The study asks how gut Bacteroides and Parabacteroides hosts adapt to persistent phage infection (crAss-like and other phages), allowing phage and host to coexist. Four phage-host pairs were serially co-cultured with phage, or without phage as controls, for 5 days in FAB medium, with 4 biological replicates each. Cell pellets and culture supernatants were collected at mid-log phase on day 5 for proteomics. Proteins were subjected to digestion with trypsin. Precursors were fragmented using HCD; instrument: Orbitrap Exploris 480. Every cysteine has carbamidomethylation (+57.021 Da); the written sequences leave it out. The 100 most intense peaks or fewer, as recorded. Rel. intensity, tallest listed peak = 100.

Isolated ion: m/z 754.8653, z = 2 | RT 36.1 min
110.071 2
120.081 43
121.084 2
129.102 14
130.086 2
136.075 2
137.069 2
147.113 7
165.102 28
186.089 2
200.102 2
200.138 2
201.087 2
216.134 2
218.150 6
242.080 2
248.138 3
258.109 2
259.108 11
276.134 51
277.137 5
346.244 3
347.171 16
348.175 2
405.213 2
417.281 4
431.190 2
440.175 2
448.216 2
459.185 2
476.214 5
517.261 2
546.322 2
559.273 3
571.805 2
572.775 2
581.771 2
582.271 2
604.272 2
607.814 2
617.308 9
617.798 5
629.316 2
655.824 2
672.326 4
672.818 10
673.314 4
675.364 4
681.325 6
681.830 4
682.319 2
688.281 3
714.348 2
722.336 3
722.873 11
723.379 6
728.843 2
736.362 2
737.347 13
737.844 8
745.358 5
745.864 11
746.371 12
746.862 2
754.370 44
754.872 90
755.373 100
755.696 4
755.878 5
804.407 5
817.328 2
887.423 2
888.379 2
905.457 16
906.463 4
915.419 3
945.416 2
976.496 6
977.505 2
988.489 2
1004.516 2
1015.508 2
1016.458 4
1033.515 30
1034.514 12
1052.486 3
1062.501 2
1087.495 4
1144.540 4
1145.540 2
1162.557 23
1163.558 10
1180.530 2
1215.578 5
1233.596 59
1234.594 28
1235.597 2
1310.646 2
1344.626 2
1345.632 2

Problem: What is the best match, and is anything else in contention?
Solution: FQAEGATEEEAKAK
Estimated confidence: near certain, 99%

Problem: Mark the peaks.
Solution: y(12) at 1233.596, b(2) at 276.134, Imm-F at 120.081, y(10) at 1033.515, y(12) 13C at 1234.594, y(11) at 1162.557, b(3) at 347.171, y(8) at 905.457, y(1)-H2O at 129.102, y(10) 13C at 1034.514, precursor-H2O 2+ 13C at 746.371, b(2)-NH3 at 259.108, precursor-H2O 2+ at 745.864, y(11) 13C at 1163.558, y(1) at 147.113, y(9) at 976.496, y(13) 2+ at 681.325, y(2) at 218.150, b(2) 13C at 277.137, y(7) at 804.407, b(4) at 476.214, y(12)-H2O at 1215.578, y(8) 13C at 906.463, y(6) at 675.364, y(13)-H2O 2+ at 672.326, y(4) at 417.281, y(13) 2+ 13C at 681.830, y(11)-H2O at 1144.540, a(2) at 248.138, y(3) at 346.244, y(5) at 546.322, internal-AE at 201.087, y(2)-H2O at 200.138, Imm-F 13C at 121.084, y(1)-NH3 at 130.086, b(8)-NH3 at 817.328, y(10) 2+ at 517.261, a(4) at 448.216, y(10)-H2O at 1015.508, y(11)-H2O 2+ at 572.775, internal-AEG at 258.109, b(3) 13C at 348.175, y(12) 13C2 at 1235.597, y(9) 13C at 977.505, y(11)-H2O 13C at 1145.540, internal-QA at 200.102, b(4)-NH3 at 459.185, b(6) at 604.272

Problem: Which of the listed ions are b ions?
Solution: b2, b3, b4 and b6.

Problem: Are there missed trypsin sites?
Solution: 1, after K12.